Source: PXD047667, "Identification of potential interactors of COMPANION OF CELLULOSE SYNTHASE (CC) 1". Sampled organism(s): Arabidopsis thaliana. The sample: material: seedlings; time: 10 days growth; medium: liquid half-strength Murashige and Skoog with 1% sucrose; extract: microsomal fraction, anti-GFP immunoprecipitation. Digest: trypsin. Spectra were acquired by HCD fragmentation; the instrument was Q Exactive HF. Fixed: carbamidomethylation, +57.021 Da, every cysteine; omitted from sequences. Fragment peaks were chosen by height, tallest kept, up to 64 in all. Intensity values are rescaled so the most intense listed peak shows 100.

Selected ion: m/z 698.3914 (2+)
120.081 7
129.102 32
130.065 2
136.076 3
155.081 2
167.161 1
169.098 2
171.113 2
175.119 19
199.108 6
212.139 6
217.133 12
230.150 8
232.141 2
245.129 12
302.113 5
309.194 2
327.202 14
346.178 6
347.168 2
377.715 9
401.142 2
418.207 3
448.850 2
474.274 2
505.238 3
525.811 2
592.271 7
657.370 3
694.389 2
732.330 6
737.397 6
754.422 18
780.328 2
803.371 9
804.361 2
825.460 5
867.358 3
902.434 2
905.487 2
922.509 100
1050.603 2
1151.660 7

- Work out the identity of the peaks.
  175.119	y1
657.370	y6
754.422	y7
377.715	y7++
825.460	y8
922.509	y9
1050.603	y10
525.811	y10++
1151.660	y11
245.129	b2
346.178	b3
474.274	b4
737.397	y7-NH3
905.487	b9-H2O
217.133	a2
169.098	int. PA
171.113	int. AV
199.108	int. PT
212.139	int. TK-H2O
230.150	int. TK
309.194	int. PTK-H2O
327.202	int. PTK
120.081	imm(F)

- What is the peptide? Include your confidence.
  FPTKPAPPSQAVR, 0.99